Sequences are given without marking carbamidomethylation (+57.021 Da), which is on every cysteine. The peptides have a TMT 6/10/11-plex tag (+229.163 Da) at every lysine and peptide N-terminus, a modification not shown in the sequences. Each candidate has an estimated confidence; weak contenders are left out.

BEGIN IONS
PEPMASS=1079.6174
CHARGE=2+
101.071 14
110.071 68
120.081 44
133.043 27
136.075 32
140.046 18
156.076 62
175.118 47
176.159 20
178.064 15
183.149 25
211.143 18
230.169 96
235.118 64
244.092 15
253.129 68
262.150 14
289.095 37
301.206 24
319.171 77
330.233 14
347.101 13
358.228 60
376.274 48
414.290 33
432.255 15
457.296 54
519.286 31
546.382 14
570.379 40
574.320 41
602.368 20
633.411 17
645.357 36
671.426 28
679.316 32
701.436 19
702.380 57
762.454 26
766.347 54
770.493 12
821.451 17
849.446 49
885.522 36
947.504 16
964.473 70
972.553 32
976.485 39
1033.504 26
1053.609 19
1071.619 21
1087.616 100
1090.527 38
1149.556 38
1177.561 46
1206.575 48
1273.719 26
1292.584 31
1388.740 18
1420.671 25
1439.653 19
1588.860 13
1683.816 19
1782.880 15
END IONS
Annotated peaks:
| m/z | ion |
|---|---|
| 376.274 | y1+ +K |
| 546.382 | y3+ +GL |
| 633.411 | y4+ +S |
| 762.454 | y5+ +E |
| 1087.616 | y8+ +PLD |
| 1273.719 | y10+ +SV |
| 1388.740 | y11+ +D |
| 1588.860 | y13+ +TV |
| 358.228 | b1+ +Q |
| 457.296 | b2+ +V |
| 570.379 | b3+ +L |
| 671.426 | b4+ +T |
| 770.493 | b5+ +V |
| 885.522 | b6+ +D |
| 972.553 | b7+ +S |
| 1071.619 | b8+ +V |
| 1053.609 | b8-H2O+ |
| 330.233 | a1+ |
| 101.071 | imm. Q |
| 230.169 | cleaved tag |
Best match: QVLTVDSVPLDESGLK - 0.99
Precursor error: -4.4 ppm; Matched intensity: 31%; Bond coverage: 12 of 15; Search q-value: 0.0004; Protein: Trafficking protein particle complex subunit 12 (NEMVEDRAFT_v1g122372, A7SL85); Taxon: Nematostella vectensis; Residues whose order the peaks leave open: P9-D11, G14-L15

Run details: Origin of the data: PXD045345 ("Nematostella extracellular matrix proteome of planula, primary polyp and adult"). Sample species: Nematostella vectensis. Conditions of this sample: material: decellularized mesoglea (extracellular matrix). Enzyme used for proteolysis: trypsin. The instrument used was Q Exactive.